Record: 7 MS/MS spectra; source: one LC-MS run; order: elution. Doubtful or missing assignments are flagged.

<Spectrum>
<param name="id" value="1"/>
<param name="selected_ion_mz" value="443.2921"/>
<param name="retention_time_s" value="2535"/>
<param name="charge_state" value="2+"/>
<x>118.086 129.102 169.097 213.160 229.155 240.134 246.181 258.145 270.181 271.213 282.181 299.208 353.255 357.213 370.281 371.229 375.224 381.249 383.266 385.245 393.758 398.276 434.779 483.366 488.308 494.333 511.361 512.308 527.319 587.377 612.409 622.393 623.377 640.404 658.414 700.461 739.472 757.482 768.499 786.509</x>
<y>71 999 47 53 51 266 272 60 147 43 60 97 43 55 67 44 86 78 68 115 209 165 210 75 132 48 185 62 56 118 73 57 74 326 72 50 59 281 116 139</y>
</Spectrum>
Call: KGIVLEKV
Match confidence: 99%
Organism: Homo sapiens
Residues the ladder does not order: none
Assigned peaks: 118.086 is y1, 246.181 is y2, 375.224 is y3, 488.308 is y4, 587.377 is y5, 700.461 is y6, 757.482 is y7, 299.208 is b3, 398.276 is b4, 511.361 is b5, 640.404 is b6, 768.499 is b7, 229.155 is y2-NH3, 357.213 is y3-H2O, 739.472 is y7-H2O, 169.097 is b2-NH3, 282.181 is b3-NH3, 381.249 is b4-NH3, 494.333 is b5-NH3, 622.393 is b6-H2O, 623.377 is b6-NH3, 271.213 is a3, 370.281 is a4, 483.366 is a5, 612.409 is a6, 434.779 is p-NH3++, 213.160 is int. IV, 240.134 is int. EK-H2O, 258.145 is int. EK, 270.181 is int. GIV, 371.229 is int. LEK, 383.266 is int. GIVL

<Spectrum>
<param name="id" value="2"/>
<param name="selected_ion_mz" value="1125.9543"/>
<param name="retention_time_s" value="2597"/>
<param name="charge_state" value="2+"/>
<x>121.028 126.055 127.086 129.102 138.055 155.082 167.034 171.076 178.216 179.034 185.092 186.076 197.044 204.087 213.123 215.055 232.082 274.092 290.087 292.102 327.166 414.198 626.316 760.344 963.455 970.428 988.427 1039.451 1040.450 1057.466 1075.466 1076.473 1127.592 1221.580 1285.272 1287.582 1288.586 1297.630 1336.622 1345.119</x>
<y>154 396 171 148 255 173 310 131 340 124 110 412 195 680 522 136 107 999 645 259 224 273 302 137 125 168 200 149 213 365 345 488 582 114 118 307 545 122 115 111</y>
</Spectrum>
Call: none found

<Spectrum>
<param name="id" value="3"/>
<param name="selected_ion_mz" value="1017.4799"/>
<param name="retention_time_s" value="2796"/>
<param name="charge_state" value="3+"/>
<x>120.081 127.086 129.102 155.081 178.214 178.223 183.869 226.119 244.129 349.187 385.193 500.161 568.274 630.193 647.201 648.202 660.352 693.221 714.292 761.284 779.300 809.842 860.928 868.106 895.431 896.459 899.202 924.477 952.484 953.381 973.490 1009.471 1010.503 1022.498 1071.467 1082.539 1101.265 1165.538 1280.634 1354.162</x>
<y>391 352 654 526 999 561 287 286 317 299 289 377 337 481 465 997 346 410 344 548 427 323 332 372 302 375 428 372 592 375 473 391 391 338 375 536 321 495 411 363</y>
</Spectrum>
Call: none found

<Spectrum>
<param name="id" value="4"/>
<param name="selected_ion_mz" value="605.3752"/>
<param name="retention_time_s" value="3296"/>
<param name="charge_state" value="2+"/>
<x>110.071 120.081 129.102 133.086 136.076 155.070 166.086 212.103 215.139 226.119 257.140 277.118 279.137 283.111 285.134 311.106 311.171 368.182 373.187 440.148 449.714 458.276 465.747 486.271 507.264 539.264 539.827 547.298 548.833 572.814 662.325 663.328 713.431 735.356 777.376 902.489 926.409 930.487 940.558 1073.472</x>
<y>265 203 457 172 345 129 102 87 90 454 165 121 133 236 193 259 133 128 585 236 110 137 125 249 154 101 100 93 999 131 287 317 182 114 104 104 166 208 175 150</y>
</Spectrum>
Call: LRNLPTINRL
Match confidence: 80%
Competing matches: another sequence or form - 20%
Assigned peaks: 713.431 is y6, 940.558 is y8, 548.833 is y9++, 539.827 is b9++

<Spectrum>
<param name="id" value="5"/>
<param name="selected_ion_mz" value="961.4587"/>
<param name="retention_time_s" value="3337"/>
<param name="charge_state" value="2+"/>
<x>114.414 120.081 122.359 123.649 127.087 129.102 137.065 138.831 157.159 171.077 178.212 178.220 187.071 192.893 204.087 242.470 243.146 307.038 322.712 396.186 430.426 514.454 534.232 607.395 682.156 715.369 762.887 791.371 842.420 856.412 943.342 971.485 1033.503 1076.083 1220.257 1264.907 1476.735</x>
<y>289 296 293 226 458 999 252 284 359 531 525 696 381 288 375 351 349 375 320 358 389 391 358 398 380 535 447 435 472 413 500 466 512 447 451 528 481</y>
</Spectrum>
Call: not identified

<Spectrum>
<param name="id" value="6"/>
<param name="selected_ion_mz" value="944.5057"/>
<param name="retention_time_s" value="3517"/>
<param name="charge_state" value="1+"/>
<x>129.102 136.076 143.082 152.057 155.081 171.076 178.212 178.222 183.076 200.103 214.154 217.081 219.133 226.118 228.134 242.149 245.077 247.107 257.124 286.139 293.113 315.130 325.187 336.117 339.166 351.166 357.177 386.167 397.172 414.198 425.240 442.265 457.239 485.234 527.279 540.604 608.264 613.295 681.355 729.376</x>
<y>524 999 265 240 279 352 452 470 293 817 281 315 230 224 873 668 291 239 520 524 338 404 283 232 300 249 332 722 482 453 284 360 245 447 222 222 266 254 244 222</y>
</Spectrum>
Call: AQGEVQLTV
Match confidence: 95%
Organism: Homo sapiens
Residues the ladder does not order: A1-Q2, T8-V9
Assigned peaks: 219.133 is y2, 200.103 is b2, 257.124 is b3, 386.167 is b4, 485.234 is b5, 613.295 is b6, 442.265 is y4-H2O, 457.239 is a5, 286.139 is int. GEV, 315.130 is int. QGE, 339.166 is int. EVQ-H2O, 357.177 is int. EVQ, 414.198 is int. QGEV

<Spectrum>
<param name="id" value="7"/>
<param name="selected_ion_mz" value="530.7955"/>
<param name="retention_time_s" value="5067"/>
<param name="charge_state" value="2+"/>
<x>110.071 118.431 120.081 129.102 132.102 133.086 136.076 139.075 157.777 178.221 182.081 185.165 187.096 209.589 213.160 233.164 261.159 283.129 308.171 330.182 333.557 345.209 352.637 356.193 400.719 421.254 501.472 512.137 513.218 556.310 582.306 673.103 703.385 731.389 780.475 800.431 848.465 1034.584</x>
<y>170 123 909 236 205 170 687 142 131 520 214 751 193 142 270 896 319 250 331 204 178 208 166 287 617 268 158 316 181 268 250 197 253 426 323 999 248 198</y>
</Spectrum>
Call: FLPFSIHSL
Match confidence: 90%
Organism: Homo sapiens
Residues the ladder does not order: F1-L2, S5-I6, H7-S8
Assigned peaks: 132.102 is y1, 356.193 is y3, 556.310 is y5, 703.385 is y6, 800.431 is y7, 400.719 is y7++, 261.159 is b2, 233.164 is a2, 582.306 is int. PFSIH, 110.071 is imm(H), 120.081 is imm(F)

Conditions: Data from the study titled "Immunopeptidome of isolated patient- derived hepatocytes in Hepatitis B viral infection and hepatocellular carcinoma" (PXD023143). Sample from Homo sapiens. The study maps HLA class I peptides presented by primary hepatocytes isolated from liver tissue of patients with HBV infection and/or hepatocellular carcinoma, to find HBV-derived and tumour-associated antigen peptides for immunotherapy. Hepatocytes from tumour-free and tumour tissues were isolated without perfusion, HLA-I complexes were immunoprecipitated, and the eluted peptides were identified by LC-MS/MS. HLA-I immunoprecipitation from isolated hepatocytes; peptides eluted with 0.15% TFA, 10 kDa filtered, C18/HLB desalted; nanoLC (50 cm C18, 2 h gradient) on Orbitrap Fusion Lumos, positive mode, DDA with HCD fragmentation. The sample: extract: HLA-I bound peptides (immunoprecipitation). Peptides analyzed as is, no protease digest. The spectra come from Orbitrap Fusion Lumos, and fragmentation was by HCD.